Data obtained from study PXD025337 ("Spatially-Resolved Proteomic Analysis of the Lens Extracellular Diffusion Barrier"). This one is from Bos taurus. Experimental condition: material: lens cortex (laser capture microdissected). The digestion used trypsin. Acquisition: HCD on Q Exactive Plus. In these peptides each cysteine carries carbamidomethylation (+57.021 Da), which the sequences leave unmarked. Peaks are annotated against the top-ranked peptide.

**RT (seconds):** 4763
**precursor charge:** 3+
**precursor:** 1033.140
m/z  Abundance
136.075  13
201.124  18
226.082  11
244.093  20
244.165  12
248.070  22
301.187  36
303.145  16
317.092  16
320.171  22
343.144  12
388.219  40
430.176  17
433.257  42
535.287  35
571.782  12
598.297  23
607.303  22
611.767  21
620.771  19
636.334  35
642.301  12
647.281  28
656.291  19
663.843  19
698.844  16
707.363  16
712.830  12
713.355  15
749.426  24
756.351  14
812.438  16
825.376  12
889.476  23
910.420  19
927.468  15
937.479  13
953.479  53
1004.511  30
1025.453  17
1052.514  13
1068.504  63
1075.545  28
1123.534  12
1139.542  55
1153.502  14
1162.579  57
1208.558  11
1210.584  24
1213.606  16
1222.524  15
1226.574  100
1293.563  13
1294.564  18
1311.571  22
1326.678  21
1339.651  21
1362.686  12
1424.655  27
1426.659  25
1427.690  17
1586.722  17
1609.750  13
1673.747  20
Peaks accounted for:
136.08  Imm-Y
201.12  int. LS
244.09  int. DQ
244.17  y2
248.07  int. SC
301.19  y3
303.15  b2-17
320.17  b2
388.22  y4
433.26  b3
535.29  y5
571.78  b10-98^2
607.30  b11-98^2
611.77  b10-18^2
620.77  b10^2
636.33  y6
647.28  b11-18^2
656.29  b11^2
663.84  b12-98^2
707.36  b13-98^2
712.83  b12^2
749.43  y7
756.35  b13^2
812.44  b7-98
889.48  y9-64
910.42  b7
927.47  b8-98
953.48  y9
1004.51  y10-64
1025.45  b8
1068.50  y10
1075.55  y11-64
1139.54  y11
1153.50  b9
1162.58  y12-64
1208.56  y12-18
1213.61  b11-98
1222.52  b10-18
1226.57  y12
1293.56  b11-18
1294.56  b11-18 13C
1311.57  b11
1326.68  b12-98
1339.65  y13
1362.69  y14-64
1424.66  b12
1586.72  y15
1609.75  y16-64
1673.75  y16
Top candidate: YRLPS(ph)NVDQSALSCSLSADGM(ox)LTFSGPK [99%]
Modified residues: phosphorylation on S5 and oxidation on M21 | Formula: C128H206N35O48PS2 | Calculated mass: 3096.3934 Da | Share of listed intensity explained: 84% | Residues the ladder does not order: Y1-R2, P4-V7, C14-S15, G20-M21, P27-K28